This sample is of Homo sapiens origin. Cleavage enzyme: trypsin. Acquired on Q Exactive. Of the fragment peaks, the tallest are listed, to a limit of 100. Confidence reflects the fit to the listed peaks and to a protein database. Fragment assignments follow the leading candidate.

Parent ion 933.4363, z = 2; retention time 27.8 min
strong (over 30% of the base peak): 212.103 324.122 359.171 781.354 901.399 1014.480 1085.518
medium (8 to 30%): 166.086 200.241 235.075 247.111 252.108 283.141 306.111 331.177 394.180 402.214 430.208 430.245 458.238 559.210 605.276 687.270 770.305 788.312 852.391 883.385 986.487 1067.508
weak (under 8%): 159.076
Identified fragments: 324.122 [y_3], 781.354 [y_7], 852.391 [y_8], 252.108 [b_3], 559.210 [b_5], 687.270 [b_7], 788.312 [b_8], 901.399 [b_9], 1014.480 [b_10], 1085.518 [b_11], 159.076 [y_2-H2O], 306.111 [y_3-H2O], 770.305 [b_8-H2O], 883.385 [b_9-H2O], 1067.508 [b_11-H2O], 986.487 [a_10], 212.103 [PN internal], 235.075 [M[Oxidation]S internal], 247.111 [VM[Oxidation] internal], 283.141 [APN internal], 359.171 [PNF internal], 394.180 [FVM[Oxidation] internal], 430.208 [APNF internal], 458.238 [PNFV internal], 605.276 [PNFVM[Oxidation] internal]
Proposed peptide: GGHFC[Carbamidomethyl]GATLIAPNFVM[Oxidation]SA [fairly high]
Mods: carbamidomethylation on C5 and oxidation on M16 | Molecular formula: C82H124N22O24S2 | Explained intensity: 91% | Stretches of unproven order: G1-H3, F4-C5, G6-A7, P12-V15, M16-A18